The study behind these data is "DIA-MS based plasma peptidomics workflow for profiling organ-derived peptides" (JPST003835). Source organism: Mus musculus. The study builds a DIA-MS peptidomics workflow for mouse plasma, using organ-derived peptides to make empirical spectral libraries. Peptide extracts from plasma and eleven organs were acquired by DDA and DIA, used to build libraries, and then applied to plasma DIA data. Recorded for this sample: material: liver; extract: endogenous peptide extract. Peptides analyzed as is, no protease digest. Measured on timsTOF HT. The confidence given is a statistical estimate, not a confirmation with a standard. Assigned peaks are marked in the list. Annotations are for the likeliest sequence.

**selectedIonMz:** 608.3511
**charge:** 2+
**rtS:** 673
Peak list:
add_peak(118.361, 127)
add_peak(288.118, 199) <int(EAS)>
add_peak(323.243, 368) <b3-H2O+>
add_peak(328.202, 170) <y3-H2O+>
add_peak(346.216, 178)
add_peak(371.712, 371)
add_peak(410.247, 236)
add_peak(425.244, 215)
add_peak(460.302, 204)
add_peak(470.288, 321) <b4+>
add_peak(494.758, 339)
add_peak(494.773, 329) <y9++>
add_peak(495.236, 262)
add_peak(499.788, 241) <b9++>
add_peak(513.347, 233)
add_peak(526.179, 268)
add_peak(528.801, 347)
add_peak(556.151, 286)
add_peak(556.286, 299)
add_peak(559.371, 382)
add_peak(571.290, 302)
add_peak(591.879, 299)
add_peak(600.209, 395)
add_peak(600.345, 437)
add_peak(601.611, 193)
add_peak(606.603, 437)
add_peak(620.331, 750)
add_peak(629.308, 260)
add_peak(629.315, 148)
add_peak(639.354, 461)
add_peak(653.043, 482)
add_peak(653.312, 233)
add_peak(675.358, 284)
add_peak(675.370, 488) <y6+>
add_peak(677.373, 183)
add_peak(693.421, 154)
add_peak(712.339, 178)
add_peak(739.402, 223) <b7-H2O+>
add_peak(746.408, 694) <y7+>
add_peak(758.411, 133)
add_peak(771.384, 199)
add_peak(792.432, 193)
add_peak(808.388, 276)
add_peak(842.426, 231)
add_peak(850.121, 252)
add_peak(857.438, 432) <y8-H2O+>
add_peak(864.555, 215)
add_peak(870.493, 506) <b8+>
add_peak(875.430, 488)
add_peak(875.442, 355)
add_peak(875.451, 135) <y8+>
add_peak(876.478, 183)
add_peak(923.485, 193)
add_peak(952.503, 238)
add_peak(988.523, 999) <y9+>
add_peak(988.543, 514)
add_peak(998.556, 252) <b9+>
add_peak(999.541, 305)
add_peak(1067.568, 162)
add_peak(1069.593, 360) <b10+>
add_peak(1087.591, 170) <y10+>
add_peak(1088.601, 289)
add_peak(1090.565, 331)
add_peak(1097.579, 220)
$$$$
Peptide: KVIEASEIQAK - firm
Modifications: none | Monoisotopic mass: 1214.6871 Da | Matched intensity: 30% | Backbone bonds with an ion: 8 of 10 | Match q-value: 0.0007 | Residues whose order the peaks leave open: S6-I8